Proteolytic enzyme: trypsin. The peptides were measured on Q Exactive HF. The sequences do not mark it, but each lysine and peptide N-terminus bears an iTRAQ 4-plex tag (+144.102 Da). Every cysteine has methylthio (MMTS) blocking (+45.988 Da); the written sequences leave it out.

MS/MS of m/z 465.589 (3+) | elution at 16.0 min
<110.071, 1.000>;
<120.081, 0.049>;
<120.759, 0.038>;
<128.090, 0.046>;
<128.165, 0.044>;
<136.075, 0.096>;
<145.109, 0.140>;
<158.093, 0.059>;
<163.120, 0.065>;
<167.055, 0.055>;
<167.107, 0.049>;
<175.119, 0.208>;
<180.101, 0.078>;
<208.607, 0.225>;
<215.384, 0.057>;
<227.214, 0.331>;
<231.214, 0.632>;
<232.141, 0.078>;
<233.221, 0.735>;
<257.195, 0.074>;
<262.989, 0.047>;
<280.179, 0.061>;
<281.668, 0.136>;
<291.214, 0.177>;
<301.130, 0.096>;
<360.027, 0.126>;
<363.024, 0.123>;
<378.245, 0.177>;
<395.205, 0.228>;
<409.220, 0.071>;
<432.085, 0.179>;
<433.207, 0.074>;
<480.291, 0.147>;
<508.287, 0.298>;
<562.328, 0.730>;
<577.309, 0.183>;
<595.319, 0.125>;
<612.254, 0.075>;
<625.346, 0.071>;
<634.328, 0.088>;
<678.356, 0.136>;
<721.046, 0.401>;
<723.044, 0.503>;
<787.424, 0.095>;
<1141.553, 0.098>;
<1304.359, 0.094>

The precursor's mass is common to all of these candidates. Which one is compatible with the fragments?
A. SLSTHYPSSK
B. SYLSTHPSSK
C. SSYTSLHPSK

B, sequence SYLSTHPSSK.

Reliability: near certain
Peak assignments: 110.071 = imm(H) | 136.075 = imm(Y) | 145.109 = intact tag | 232.141 = b1 | 281.668 = y4(2+) | 291.214 = y1 | 378.245 = y2 | 395.205 = b2 | 480.291 = a3 | 508.287 = b3 | 562.328 = y4 | 577.309 = b4-H2O | 595.319 = b4 | 678.356 = b5-H2O